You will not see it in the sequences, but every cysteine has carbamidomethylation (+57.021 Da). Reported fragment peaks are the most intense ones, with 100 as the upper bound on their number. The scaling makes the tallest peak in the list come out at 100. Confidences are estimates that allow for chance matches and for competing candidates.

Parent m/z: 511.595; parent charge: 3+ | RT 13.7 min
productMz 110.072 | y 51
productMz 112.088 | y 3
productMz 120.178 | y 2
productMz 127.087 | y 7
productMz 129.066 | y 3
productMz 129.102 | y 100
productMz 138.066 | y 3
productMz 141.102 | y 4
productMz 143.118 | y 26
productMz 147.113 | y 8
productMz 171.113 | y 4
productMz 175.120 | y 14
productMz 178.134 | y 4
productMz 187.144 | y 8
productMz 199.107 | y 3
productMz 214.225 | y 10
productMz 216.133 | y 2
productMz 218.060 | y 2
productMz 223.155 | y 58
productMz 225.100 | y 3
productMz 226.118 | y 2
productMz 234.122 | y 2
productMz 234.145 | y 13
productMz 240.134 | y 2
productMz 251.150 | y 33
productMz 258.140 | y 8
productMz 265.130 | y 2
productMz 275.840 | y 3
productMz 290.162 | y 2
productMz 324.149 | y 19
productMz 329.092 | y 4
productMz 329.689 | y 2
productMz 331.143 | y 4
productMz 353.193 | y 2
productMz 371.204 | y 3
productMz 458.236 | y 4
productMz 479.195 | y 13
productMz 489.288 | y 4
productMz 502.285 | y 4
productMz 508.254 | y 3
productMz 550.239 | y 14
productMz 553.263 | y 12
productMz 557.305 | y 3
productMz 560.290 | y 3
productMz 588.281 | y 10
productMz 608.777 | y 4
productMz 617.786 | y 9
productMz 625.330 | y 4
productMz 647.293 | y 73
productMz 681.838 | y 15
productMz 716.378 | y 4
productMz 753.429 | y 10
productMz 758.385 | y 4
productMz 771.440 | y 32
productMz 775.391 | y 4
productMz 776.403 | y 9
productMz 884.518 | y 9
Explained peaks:
m/z 647.293: y6
m/z 143.118: a2
m/z 324.149: y6++
m/z 681.838: y12++
m/z 550.239: y5
m/z 175.120: y1
m/z 553.263: y10++
m/z 588.281: b5
m/z 617.786: y11++
m/z 331.143: CGL internal
m/z 775.391: y7
m/z 141.102: b3-H2O++
m/z 758.385: b7
m/z 171.113: b2
m/z 608.777: y11-H2O++
m/z 560.290: a5
m/z 112.088: imm(R-NH3)
Interpretation: AVKECGLKPASGCR
Chance of being right: 99%
Modifications: only the fixed ones
Cleavages seen: 8 of 13
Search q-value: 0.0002
Species: Dreissena polymorpha
Stretches of unproven order: A1-V2, G6-L7, A10-C13

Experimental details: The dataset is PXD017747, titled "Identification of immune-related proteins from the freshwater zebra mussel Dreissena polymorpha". The sample was taken from Dreissena polymorpha. Proteins were cut into peptides with trypsin. Spectra were acquired on Q Exactive HF.